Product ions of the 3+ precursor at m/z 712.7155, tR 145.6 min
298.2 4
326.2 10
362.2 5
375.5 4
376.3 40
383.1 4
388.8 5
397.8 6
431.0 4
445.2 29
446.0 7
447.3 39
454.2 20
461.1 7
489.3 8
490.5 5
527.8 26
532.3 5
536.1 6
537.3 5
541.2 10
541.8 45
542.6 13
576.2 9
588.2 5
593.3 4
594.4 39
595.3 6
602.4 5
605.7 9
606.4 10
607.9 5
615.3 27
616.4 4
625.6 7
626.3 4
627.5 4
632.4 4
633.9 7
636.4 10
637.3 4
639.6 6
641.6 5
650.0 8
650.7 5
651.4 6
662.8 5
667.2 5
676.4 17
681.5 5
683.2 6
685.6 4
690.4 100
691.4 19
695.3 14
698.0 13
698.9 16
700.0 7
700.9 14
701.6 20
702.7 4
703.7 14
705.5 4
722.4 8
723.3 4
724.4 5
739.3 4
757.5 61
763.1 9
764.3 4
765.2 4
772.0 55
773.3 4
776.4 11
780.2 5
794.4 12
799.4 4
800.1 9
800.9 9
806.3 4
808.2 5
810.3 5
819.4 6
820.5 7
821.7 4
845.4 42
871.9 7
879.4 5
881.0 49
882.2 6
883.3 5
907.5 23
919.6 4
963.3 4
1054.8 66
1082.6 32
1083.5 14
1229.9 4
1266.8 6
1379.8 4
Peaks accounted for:
- 376.3: y1 +K[TMT6plex]
- 447.3: y2 +A
- 594.4: y3 +F
- 757.5: y4 +Y
- 1082.6: y7 +PDI
- 541.8: y7^2
- 615.3: y8^2 +F
- 636.4: b4
- 794.4: b6 +GT
- 907.5: b7 +L
- 454.2: b7^2
- 527.8: b8^2 +F
- 576.2: b9^2 +P
- 633.9: b10^2 +D
- 1379.8: b11 +I
- 690.4: b11^2
- 772.0: b12^2 +Y
- 845.4: b13^2 +F
- 881.0: b14^2 +A
- 606.4: y8-H2O^2
- 776.4: b6-H2O
- 445.2: b7-H2O^2
- 763.1: b12-H2O^2
- 595.3: y3 isotope
- 637.3: b4 isotope
- 1083.5: y7 isotope
Best match: [TMT6plex]-GM[Oxidation]MAGTLFPDIYFAK[TMT6plex]
Confidence in the match: 55%
Could also be: [TMT6plex]-GMM[Oxidation]AGTLFPDIYFAK[TMT6plex] (confidence 45%)
The fragments leave the site open.
Organism: Paratrimastix pyriformis | Observed mass: 2135.125 Da

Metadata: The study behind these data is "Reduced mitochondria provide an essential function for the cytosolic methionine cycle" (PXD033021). Material from Paratrimastix pyriformis was analysed. Recorded for this sample: material: cells; tmt channels: differential centrifugation subcellular fractions (LOPIT). Digestion protease: trypsin. Mass spectrometer: Orbitrap Fusion. Fragmentation method: CID. Fragments were measured at unit resolution, so match them within 0.5 m/z.